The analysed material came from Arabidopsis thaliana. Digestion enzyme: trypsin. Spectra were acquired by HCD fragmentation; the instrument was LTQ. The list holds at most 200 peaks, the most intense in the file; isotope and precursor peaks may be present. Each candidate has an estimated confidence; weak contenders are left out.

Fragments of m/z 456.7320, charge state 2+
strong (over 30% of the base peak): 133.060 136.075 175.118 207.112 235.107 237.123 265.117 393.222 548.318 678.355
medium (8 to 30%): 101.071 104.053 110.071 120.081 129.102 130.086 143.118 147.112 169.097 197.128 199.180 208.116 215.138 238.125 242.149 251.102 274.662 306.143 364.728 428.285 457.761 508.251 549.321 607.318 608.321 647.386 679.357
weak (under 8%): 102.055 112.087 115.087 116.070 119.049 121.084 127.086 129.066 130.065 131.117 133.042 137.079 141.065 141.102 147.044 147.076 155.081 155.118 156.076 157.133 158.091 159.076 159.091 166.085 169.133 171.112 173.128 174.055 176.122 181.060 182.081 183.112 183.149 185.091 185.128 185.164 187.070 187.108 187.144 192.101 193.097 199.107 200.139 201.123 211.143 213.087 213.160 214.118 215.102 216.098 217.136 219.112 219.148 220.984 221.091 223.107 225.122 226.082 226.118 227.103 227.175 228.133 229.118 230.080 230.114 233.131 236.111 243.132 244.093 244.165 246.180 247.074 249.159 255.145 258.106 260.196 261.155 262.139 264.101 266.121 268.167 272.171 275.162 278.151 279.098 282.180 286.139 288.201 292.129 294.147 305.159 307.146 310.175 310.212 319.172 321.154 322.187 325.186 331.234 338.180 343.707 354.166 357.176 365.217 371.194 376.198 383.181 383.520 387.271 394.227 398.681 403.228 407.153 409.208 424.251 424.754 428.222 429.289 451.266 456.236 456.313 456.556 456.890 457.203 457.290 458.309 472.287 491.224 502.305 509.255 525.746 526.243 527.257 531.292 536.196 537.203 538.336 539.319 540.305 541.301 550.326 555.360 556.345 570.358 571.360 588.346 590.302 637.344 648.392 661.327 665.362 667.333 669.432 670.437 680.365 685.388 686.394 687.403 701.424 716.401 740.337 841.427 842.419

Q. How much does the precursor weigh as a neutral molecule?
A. The m/z less the proton mass (1.00728), all multiplied by 2, is 911.449 Da.

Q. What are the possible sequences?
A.
  AYAVDAFR, probability 99%

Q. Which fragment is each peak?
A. imm(Y) (136.075); a2 (207.112); y6 (678.355); b2 (235.107); y1 (175.118); y3 (393.222); imm(F) (120.081); y5 (607.318); y4 (508.251); y6+i (679.357); b3 (306.143); a2+i (208.116); y5+i (608.321); imm(Y)+i (137.079); y4+i (509.255); b2+i (236.111); y3+i (394.227); int AVD (286.139); y1-NH3 (158.091); y2-NH3 (305.159); y6+2i (680.365); y2 (322.187); imm(R-NH3) (112.087); int AVDA (357.176); y3-NH3 (376.198); b3+i (307.146); y6-NH3 (661.327); imm(F)+i (121.084); y1+i (176.122); y4-NH3 (491.224); a3 (278.151)

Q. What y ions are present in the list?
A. y1, y2, y3, y4, y5 and y6.

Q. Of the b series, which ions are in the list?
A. b2 and b3.

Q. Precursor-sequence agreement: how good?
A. Taking 456.7323 as the calculated m/z, the error equals -0.7 ppm.